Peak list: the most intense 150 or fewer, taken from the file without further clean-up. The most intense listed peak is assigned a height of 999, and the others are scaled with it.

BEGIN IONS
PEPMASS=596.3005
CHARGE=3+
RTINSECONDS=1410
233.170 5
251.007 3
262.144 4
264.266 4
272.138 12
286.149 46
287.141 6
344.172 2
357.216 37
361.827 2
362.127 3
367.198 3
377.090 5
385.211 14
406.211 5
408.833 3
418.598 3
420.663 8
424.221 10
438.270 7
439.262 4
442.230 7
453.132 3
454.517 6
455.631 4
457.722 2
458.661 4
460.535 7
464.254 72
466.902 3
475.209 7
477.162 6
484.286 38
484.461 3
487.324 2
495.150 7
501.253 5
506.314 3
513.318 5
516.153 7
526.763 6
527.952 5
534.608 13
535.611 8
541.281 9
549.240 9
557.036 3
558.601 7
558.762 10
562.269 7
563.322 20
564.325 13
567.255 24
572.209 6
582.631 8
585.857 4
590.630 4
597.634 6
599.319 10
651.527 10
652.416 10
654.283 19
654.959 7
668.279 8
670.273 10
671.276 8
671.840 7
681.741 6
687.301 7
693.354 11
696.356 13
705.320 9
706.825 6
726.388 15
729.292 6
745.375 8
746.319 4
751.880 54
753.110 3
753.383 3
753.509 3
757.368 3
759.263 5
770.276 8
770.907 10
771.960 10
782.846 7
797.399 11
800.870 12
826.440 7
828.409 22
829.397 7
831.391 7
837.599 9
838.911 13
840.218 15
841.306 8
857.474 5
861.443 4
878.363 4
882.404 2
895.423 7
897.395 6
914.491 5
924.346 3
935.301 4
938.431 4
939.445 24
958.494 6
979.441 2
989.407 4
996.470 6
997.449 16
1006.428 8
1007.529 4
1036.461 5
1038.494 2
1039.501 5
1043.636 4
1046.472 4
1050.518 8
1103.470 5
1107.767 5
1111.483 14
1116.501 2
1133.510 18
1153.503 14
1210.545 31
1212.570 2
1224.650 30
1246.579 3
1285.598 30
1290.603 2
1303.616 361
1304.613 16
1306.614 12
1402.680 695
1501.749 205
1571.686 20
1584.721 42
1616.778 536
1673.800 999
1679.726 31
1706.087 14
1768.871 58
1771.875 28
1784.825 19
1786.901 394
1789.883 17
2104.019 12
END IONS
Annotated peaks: 367.20 y3, 464.25 y4, 563.32 y5, 1133.51 y10, 567.26 y10²⁺, 1246.58 y11, 1303.62 y12, 1402.68 y13, 1501.75 y14, 501.25 y14³⁺, 1616.78 y15, 1673.80 y16, 385.21 b4, 484.29 b5, 526.76 b10²⁺, 878.36 y8-NH3, 979.44 y9-NH3, 1116.50 y10-NH3, 1285.60 y12-H2O, 828.41 y16-H2O²⁺, 357.22 a4, 590.63 precursor-NH3³⁺, 564.33 y5 isotope, 1304.61 y12 isotope
Top candidate: LGDVVGIHTC[+57.0215]GDVPYGK
Probability: 99%
Chemical formula: C78H123N21O25S
Calculated monoisotopic mass: 1785.8720 Da
Intensity explained: 67%
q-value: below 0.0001
Protein match: Cell division control protein 48 (AM587_10011467, W2I822)
Position in protein: 92-108
Neutral mass: 1785.880 Da
Residues whose order the peaks leave open: H8-C10, G11-D12, Y15-K17

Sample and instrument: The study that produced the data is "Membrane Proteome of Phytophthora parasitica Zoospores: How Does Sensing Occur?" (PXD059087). This sample is of Phytophthora nicotianae origin. Sample conditions: material: zoospore flagella membrane fraction; time: zoospore stage; medium: V8 liquid medium, then 2% water agar for 7 days, zoospores released in water; extract: membrane-enriched (Mem-PER), SDS-PAGE gel band in-gel tryptic digest. Digestion of the proteins employed trypsin. Acquisition instrument: timsTOF Pro.